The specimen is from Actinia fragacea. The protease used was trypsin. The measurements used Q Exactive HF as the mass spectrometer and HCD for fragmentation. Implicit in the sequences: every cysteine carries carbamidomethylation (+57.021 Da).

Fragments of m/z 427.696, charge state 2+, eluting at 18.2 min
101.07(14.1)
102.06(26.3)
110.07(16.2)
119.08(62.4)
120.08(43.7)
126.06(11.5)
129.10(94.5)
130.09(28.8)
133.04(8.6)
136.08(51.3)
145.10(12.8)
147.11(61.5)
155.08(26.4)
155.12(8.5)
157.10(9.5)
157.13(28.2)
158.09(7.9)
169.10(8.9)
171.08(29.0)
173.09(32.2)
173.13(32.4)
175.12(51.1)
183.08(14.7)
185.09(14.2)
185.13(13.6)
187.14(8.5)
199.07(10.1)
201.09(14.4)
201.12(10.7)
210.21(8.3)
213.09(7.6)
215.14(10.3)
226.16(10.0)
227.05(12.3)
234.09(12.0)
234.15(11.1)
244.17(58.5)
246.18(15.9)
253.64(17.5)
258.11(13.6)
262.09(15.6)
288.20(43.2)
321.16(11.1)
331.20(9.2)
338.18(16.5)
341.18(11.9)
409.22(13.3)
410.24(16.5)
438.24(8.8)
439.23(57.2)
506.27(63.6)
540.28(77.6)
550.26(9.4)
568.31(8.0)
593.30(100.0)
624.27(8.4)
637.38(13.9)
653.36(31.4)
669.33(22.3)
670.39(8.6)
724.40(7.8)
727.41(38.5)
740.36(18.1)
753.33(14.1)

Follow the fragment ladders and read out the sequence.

The precursor, m/z 427.696 with charge state 2+, has neutral mass 853.377 Da.

The y series goes from the C-terminus, and its starting value is water plus a proton (19.018):
y1 175.12: +156.10 = R
y3 409.22: +234.10 = a gap that could be A + Y, or F + S, or H + P
y4 506.27: +97.05 = P
y5 593.30: +87.03 = S
y6 753.33: +160.03 = C(+57.02)
What is left from the last y ion to MH+: 101.05 = T

What the steps support is TCSP[234.10]R; they leave the rest open.

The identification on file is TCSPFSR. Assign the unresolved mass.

The gap of 234.10 is FS, calculated 234.100.
Its calculated mass is 853.375 Da, and the precursor gives 853.377.

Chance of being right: 95%
Ion assignments: 593.30 -> y5, 506.27 -> y4, 175.12 -> y1, 120.08 -> immonium F, 253.64 -> y4++, 262.09 -> b2, 753.33 -> y6, 409.22 -> y3, 234.09 -> a2, 133.04 -> immonium C(cam), 158.09 -> y1-NH3